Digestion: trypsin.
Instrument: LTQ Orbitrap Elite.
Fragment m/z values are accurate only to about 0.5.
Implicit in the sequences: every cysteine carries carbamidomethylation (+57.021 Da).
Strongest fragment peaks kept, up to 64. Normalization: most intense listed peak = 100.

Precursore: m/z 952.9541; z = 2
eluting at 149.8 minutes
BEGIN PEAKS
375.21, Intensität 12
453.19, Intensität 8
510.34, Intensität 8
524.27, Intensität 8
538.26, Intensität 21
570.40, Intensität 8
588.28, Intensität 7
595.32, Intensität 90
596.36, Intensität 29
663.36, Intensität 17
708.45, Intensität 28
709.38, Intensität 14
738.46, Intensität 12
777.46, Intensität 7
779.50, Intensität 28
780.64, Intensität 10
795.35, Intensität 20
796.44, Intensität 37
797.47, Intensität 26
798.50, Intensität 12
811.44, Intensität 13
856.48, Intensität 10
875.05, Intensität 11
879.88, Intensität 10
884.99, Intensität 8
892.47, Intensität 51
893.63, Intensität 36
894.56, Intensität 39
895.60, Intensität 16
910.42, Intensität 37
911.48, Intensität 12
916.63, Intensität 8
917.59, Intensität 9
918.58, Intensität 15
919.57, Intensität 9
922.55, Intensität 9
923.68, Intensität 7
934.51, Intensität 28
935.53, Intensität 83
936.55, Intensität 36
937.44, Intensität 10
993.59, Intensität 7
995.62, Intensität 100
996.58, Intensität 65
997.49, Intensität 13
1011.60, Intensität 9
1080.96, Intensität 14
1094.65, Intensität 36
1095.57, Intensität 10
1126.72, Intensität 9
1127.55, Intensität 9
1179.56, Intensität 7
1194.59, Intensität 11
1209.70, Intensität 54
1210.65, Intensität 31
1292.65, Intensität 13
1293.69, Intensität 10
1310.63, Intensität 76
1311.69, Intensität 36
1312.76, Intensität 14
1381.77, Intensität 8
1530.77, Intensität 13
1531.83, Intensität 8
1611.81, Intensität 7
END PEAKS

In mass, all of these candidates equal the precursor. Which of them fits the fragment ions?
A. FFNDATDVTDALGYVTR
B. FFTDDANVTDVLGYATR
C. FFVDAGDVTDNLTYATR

A, sequence FFNDATDVTDALGYVTR.

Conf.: very high, 99%
Annotation:
- 375.21: y3
- 524.27: b4
- 538.26: y4
- 595.32: b5 or y5
- 708.45: y6
- 709.38: y6 M+1
- 779.50: y7
- 780.64: y7 M+1
- 811.44: b7
- 892.47: b8-H2O
- 893.63: b8-H2O M+1
- 894.56: y8
- 895.60: y8 M+1
- 910.42: b8
- 911.48: b8 M+1
- 993.59: b9-H2O
- 995.62: y9
- 996.58: y9 M+1
- 1011.60: b9
- 1094.65: y10
- 1095.57: y10 M+1
- 1179.56: b11-H2O
- 1209.70: y11
- 1210.65: y11 M+1
- 1292.65: b12-H2O
- 1310.63: y12 or b12
- 1381.77: y13
- 1530.77: b14
- 1531.83: b14 M+1
- 1611.81: b15-H2O